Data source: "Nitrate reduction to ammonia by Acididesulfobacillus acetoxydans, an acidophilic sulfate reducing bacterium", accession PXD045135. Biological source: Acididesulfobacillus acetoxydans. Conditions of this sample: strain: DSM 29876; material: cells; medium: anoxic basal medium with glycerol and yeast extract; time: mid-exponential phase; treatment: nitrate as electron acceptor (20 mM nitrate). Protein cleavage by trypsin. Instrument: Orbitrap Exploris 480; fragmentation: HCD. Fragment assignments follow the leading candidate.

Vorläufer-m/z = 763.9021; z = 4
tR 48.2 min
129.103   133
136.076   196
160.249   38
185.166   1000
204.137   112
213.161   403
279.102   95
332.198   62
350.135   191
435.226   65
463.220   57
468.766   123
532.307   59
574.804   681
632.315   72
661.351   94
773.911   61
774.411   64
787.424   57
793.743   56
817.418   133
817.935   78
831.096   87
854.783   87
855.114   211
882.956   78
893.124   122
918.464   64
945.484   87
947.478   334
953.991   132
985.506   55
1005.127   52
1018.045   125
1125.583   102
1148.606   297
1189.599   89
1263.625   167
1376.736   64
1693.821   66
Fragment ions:
y2 +GK	204.14
y3 +Q	332.20
y5 +TV	532.31
y6 +E	661.35
y8++ +FK	468.77
y10 +PD	1148.61
y10++	574.80
y11 +D	1263.63
y11++	632.32
y12 +L	1376.74
y14++ +GL	773.91
y15++ +S	817.42
y16++ +M	882.96
y17++ +A	918.46
y18++ +A	953.99
y19++ +K	1018.05
y22++ +EDV	1189.60
y23+++ +I	831.10
y24+++ +A	854.78
y25+++ +D	893.12
y26+++ +Y	947.48
b2 +VI	213.16
y1-H2O	129.10
y18-NH3++	945.48
a2	185.17
int(YD)	279.10
int(YDA)	350.14
int(IYDA)	463.22
imm(Y)	136.08
y14++ M+1	774.41
y24+++ M+1	855.11
Match: VIYDAIEDVKAAMSGLLDPDFKETVQGK [very strong]
Molecular formula: C136H218N32O45S; Explained intensity: 91%; Measured neutral mass: 3051.579 Da; Residues whose order the peaks leave open: V1-I2, E7-V9, G15-L16, P19-D20, F21-K22, T24-V25, G27-K28